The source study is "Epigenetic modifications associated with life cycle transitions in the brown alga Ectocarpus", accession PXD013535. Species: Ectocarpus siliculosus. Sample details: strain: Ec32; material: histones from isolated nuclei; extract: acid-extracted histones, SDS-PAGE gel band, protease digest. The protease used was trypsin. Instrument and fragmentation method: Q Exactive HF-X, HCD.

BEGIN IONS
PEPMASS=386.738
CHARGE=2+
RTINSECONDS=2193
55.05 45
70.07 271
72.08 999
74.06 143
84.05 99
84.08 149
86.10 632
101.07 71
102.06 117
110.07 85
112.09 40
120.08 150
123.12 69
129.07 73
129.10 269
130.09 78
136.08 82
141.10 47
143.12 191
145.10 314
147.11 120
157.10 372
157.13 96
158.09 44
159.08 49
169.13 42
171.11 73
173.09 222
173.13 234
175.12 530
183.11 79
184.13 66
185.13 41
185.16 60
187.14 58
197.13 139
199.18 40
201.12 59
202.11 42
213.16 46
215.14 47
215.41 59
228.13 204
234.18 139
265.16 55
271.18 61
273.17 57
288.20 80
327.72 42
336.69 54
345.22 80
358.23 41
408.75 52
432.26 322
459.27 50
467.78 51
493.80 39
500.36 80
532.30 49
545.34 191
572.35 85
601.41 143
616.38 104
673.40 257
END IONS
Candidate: VGALSGLR
ID confidence: 0.75
Close rivals: VQLSGLR - 0.10; VGALEKR - 0.10
Observed mass: 771.461 Da
Ions assigned for the first candidate: imm V 72.08, imm L/I 86.10, internal GA-28 101.07, imm R-17 112.09, internal GA 129.07, a2 129.10, internal GL-28 143.12, b2 157.10, internal AL-28 157.13, y1-17 158.09, internal GL 171.11, internal LS-28 173.13, y1 175.12, internal LS-18 183.11, internal AL 185.13, internal LS 201.12, b3 228.13, y2-17 271.18, y5^2 273.17, y2 288.20, y3 345.22, y4 432.26, y5 545.34, y6 616.38, y7 673.40